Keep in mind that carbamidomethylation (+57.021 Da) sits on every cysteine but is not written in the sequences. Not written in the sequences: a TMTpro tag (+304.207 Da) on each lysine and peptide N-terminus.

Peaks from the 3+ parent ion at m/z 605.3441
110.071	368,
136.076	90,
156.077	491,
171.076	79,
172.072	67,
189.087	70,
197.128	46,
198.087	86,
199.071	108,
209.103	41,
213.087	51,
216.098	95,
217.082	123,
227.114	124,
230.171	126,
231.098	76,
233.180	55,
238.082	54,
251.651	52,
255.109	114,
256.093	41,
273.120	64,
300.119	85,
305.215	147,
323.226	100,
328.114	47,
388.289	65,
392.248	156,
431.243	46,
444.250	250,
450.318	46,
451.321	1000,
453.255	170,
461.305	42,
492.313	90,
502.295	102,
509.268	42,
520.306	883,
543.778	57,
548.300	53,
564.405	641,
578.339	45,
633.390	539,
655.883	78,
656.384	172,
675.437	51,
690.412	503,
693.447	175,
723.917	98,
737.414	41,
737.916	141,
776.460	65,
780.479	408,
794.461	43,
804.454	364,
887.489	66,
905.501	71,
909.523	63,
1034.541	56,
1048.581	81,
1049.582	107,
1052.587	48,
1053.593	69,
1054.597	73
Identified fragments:
y1: 451.321
y2: 564.405
y3: 693.447
y4: 780.479
y5: 909.523
b1: 392.248
b2: 520.306
b3: 633.390
b4: 690.412
b5: 804.454
b6: 905.501
b7: 1034.541
y3-H2O: 675.437
b2-H2O: 502.295
b6-H2O: 887.489
a2: 492.313
a5: 776.460
GN internal: 172.072
ES-CO internal: 189.087
NT-H2O internal: 198.087
ES-H2O internal: 199.071
TE-H2O internal: 213.087
NT internal: 216.098
ES internal: 217.082
TE internal: 231.098
GNT-H2O internal: 255.109
GNT internal: 273.120
cleaved tag: 305.215
Possible identities:
* SQIGNTESELK (high)
PTMs: only the fixed ones; Theoretical neutral mass: 1813.0078 Da; Mass error: +1.4 ppm; From protein: Ganglioside-induced differentiation-associated protein 1 (GDAP1, Q8TB36); Residues: 162-172; Organism: Homo sapiens; Observed mass: 1813.010 Da; Stretches of unproven order: none

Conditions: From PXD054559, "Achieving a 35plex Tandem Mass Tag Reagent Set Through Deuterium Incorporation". The analysed material came from Homo sapiens. Recorded for this sample: material: cells. The proteins had been digested by trypsin. Spectra were acquired by HCD fragmentation.